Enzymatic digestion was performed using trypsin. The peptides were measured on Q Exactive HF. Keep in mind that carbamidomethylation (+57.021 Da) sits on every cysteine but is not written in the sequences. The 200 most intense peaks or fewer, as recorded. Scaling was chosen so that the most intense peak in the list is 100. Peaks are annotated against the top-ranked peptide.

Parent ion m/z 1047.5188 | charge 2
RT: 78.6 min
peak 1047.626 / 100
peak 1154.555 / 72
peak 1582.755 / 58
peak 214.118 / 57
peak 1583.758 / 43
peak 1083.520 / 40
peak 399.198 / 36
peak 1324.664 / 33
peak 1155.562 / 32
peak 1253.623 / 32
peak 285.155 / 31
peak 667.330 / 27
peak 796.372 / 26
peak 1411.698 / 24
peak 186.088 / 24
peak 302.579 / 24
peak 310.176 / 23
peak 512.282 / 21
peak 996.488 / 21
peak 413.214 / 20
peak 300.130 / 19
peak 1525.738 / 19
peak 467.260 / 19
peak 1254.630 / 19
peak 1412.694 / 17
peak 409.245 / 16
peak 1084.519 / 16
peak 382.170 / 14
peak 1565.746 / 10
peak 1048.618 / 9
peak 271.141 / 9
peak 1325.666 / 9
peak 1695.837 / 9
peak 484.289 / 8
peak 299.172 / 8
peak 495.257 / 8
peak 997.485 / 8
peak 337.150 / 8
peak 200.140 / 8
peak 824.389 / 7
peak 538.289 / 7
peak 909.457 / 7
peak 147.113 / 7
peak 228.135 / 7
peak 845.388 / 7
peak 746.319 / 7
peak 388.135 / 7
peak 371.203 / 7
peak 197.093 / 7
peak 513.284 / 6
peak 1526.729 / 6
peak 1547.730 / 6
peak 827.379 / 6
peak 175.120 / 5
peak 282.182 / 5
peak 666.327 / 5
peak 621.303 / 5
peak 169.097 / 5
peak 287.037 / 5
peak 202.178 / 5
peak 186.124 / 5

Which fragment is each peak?
y1 147.113
y2 310.176
y3 409.245
y4 538.289
y5 667.330
y6 796.372
y7 909.457
y8 996.488
y9 1083.520
y10 1154.555
y11 1253.623
y12 1324.664
y13 1411.698
y14 1525.738
y15 1582.755
y16 1695.837
b2 214.118
b3 285.155
b4 399.198
b5 512.282
y15-NH3 1565.746
b2-NH3 197.093
b4-NH3 382.170
b5-NH3 495.257
b7-NH3 666.327
b9-NH3 824.389
a2 186.124
a4 371.203
a5 484.289
int(NA) 186.088
int(NI-CO) 200.140
int(NI) 228.135
int(ANI) 299.172
int(NAN) 300.130
int(EEE) 388.135
int(NANI) 413.214
b5 iso1 513.284
y8 iso1 997.485
y9 iso1 1084.519
y10 iso1 1155.562
y11 iso1 1254.630
y12 iso1 1325.666
y13 iso1 1412.694
y14 iso1 1526.729
y15 iso1 1583.758

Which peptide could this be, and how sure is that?
VNANIGNSAVASSIEEEVYK
Certainty: confident, 99%

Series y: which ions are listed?
y1, y2, y3, y4, y5, y6, y7, y8, y9, y10, y11, y12, y13, y14, y15 and y16.

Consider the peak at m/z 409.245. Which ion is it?
At m/z 409.245 the ion is y3, which denotes the last 3 residues (VYK), charge 1+.

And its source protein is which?
Thiamine biosynthesis protein thiC (KK1_015591, A0A151SZB3), residues 227 to 246.